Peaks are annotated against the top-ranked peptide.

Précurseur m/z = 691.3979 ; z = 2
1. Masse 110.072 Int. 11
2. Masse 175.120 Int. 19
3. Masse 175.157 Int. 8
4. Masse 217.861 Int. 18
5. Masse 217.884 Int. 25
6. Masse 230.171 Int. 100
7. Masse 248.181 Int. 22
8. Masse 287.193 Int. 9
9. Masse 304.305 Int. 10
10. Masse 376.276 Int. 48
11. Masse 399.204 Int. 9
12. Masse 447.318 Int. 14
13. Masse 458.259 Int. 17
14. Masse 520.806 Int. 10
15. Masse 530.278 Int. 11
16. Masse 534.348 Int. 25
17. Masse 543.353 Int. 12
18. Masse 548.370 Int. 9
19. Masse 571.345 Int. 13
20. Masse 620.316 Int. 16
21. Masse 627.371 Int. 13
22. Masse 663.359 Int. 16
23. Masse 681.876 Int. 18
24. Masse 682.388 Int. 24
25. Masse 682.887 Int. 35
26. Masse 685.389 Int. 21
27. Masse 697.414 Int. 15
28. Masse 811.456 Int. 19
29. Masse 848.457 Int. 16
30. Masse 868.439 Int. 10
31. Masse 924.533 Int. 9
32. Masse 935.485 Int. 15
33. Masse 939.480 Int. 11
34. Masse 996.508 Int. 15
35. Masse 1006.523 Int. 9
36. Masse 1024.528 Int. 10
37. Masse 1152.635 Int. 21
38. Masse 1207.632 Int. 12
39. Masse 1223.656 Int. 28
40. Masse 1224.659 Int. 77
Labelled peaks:
- 376.28: y1
- 447.32: y2
- 534.35: y3
- 697.41: y4
- 811.46: y5
- 924.53: y6
- 287.19: b1
- 458.26: b3
- 571.35: b4
- 685.39: b5
- 848.46: b6
- 935.49: b7
- 1006.52: b8
- 543.35: a4
- 682.39: prec-H2O^2+
- 682.89: prec-NH3^2+
- 399.20: GNLN internal
- 230.17: cleaved tag
Putative IDs:
1. [TMT6plex]-GGNLNYSAK[TMT6plex] - 0.99
Formula: C55[13C]8H102N14[15N]2O18 | Calculated mass: 1380.7767 Da | Explained intensity: 51% | Bond coverage: 7 of 8 | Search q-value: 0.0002 | Neutral mass: 1380.781 Da

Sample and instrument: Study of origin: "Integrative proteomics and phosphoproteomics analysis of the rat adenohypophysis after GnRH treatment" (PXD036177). Organism: Rattus norvegicus. Sample details: material: adenohypophysis; multiplexed conditions: negative control and GnRH (gonadorelin) treated. Proteins were cut into peptides with trypsin. Fragmentation by HCD; spectra measured on Q Exactive HF.